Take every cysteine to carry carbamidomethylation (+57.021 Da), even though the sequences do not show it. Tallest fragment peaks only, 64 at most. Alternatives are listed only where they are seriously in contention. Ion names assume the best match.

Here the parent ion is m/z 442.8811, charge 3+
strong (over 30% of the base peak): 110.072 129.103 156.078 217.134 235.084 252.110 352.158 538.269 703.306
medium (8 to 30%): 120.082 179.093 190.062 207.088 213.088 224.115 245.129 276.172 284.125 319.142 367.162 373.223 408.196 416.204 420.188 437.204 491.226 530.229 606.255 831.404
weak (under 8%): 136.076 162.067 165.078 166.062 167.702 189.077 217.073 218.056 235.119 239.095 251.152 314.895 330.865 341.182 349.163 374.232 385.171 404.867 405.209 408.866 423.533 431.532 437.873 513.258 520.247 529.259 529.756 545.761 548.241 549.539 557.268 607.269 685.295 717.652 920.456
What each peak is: 156.078 is y1, 319.142 is y2, 420.188 is y3, 491.226 is y4, 606.255 is y5, 703.306 is y6, 352.158 is y6 2+, 831.404 is y7, 416.204 is y7 2+, 538.269 is y9 2+, 404.867 is y10 3+, 252.110 is b2, 349.163 is b3, 685.295 is y6-H2O, 529.259 is y9-H2O 2+, 529.756 is y9-NH3 2+, 235.084 is b2-NH3, 224.115 is a2, 437.204 is precursor-NH3 3+, 213.088 is internal PD, 217.134 is internal PF-CO, 235.119 is internal HP, 245.129 is internal PF, 276.172 is internal FK, 284.125 is internal PDA, 341.182 is internal KPD, 373.223 is internal PFK, 385.171 is internal PDAT, 548.241 is internal PDATY, 110.072 is Imm-H, 120.082 is Imm-F, 136.076 is Imm-Y
Peptide matches:
#1 NHPFKPDATYH	almost certain
PTMs: none
Formula: C61H83N17O17
Precursor mass error: +4.7 ppm
Cleavages seen: 10 of 10
Taxon: Homo sapiens
Order not fixed by the main ion series: none

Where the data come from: The biological material was derived from Homo sapiens. Dissociation method: HCD.